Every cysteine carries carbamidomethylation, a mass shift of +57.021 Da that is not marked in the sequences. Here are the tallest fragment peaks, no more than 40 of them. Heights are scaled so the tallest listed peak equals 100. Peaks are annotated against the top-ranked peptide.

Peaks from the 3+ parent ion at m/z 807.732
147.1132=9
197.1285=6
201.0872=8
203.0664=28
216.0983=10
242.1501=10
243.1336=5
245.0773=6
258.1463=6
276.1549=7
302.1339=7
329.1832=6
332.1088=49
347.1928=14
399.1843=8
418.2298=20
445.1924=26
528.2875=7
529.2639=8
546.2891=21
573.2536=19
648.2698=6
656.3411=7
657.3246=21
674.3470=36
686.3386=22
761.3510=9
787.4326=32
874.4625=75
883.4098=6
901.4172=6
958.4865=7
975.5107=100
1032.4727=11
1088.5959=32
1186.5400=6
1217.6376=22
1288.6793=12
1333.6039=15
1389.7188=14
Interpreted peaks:
- y1 +K, 147.1132
- y2 +E, 276.1549
- y3 +A, 347.1928
- y4 +A, 418.2298
- y5 +Q, 546.2891
- y6 +Q, 674.3470
- y7 +L, 787.4326
- y8 +S, 874.4625
- y9 +T, 975.5107
- y10 +L, 1088.5959
- y11 +E, 1217.6376
- y12 +A, 1288.6793
- y13 +T, 1389.7188
- b2 +SD, 203.0664
- b3 +E, 332.1088
- b4 +L, 445.1924
- b5 +Q, 573.2536
- b6 +L, 686.3386
- b8 +SQ, 901.4172
- b9 +M, 1032.4727
- b12 +TAE, 1333.6039
- y2-H2O, 258.1463
- y3-H2O, 329.1832
- y5-NH3, 529.2639
- y6-H2O, 656.3411
- y6-NH3, 657.3246
- y9-NH3, 958.4865
- b8-H2O, 883.4098
- b11-H2O, 1186.5400
- internal AE, 201.0872
- internal SQ, 216.0983
- internal LQ, 242.1501
- internal EL, 243.1336
- internal DE, 245.0773
- internal TAE, 302.1339
Proposed peptides:
* SDELQLSQMTAELTSLQQAAEK: 99%
Modifications: none | Monoisotopic mass: 2420.1741 Da | Cleavages seen: 19 of 21 | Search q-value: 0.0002 | Organism: Trichoplusia ni | Observed mass: 2420.174 Da

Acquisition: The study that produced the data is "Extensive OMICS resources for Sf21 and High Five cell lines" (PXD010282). The study covers Spodoptera frugiperda and Trichoplusia ni. Sample details: strain: High Five; material: cells; extract: tryptic peptides, high pH reversed-phase prefractionated; method: MaxQuant Andromeda peak list, HCD FTMS. Digest: trypsin. These are deconvoluted peaks, so an ion of higher charge, the precursor included, can appear at its 1+ m/z.